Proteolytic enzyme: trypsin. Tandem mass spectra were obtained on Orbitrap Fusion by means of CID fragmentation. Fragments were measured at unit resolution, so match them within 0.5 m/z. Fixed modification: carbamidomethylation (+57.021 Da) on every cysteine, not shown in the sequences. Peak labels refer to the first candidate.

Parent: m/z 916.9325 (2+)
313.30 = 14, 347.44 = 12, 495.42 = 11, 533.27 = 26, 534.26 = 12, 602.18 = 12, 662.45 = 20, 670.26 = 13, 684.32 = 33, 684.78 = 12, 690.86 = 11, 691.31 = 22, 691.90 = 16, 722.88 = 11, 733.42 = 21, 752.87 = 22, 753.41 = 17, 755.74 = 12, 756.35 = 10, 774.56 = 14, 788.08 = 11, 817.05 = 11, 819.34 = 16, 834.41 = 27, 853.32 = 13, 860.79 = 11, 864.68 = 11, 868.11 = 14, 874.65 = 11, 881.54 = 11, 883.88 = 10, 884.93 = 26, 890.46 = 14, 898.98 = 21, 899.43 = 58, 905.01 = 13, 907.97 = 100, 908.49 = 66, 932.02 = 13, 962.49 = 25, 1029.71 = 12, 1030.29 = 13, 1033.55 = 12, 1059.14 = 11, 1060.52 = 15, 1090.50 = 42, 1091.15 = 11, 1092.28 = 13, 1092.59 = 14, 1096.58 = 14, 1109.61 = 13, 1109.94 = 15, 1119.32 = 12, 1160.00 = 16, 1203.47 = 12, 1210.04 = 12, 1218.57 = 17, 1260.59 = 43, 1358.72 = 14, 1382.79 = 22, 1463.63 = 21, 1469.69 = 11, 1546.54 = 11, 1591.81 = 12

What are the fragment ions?
907.97  precursor-H2O++
1090.50  y9
834.41  y7
533.27  y4
962.49  y8
733.42  y6
662.45  y5
1218.57  y10
853.32  b7-H2O
1591.81  y13
534.26  y4 isotope
1469.69  b12-NH3

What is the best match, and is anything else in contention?
  QLEDEQQQTAEWLSK: 99%

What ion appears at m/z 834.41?
mz=834.41; ion=y7; description=the last 7 residues (TAEWLSK), charge 1+